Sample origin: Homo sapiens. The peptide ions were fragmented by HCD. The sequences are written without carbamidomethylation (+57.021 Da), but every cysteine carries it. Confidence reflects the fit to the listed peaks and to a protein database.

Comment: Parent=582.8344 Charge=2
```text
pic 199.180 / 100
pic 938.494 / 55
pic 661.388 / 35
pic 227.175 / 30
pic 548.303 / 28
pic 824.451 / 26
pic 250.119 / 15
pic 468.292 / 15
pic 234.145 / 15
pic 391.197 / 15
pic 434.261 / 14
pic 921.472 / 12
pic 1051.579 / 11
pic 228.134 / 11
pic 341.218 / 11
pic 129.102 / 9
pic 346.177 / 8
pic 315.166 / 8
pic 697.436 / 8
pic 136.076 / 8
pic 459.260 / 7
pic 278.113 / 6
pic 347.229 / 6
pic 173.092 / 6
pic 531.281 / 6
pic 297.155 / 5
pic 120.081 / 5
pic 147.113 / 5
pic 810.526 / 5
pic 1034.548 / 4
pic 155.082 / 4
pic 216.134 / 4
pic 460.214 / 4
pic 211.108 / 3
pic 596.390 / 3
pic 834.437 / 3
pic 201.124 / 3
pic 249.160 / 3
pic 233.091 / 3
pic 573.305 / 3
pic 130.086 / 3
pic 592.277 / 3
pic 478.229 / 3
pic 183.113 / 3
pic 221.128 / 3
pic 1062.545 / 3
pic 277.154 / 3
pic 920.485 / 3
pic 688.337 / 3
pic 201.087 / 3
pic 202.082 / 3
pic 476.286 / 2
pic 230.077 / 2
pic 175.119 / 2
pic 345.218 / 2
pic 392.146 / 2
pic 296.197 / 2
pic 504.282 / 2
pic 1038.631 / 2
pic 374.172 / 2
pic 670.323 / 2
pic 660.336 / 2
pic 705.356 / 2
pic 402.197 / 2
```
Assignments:
y1 +K 147.113
y2 +S 234.145
y3 +L 347.229
y4 +S 434.261
y5 +N 548.303
y6 +L 661.388
y7 +Y 824.451
y8 +N 938.494
y9 +L 1051.579
b2 +IL 227.175
b3 +N 341.218
b4 +Y 504.282
y1-H2O 129.102
y1-NH3 130.086
y2-H2O 216.134
y5-NH3 531.281
y8-H2O 920.485
y8-NH3 921.472
y9-NH3 1034.548
a2 199.180
a4 476.286
int(SL-H2O) 183.113
int(SL) 201.124
int(NS) 202.082
int(LN) 228.134
int(YL-CO) 249.160
int(NY-CO) 250.119
int(YL) 277.154
int(NY) 278.113
int(LNS-H2O) 297.155
int(LNS) 315.166
int(LNY) 391.197
int(NSLS) 402.197
int(YLNS) 478.229
imm Y 136.076
ID: ILNYLNSLSK, secure
Mods: none | Molecular formula: C53H89N13O16 | Precursor error: -0.7 ppm | Intensity explained: 80% | Source protein: N-acetyllactosaminide beta-1,3-N-acetylglucosaminyltransferase 2 (B3GNT2, Q9NY97) | Residues: 255-264 | Protein's organism: Homo sapiens | Measured neutral mass: 1163.654 Da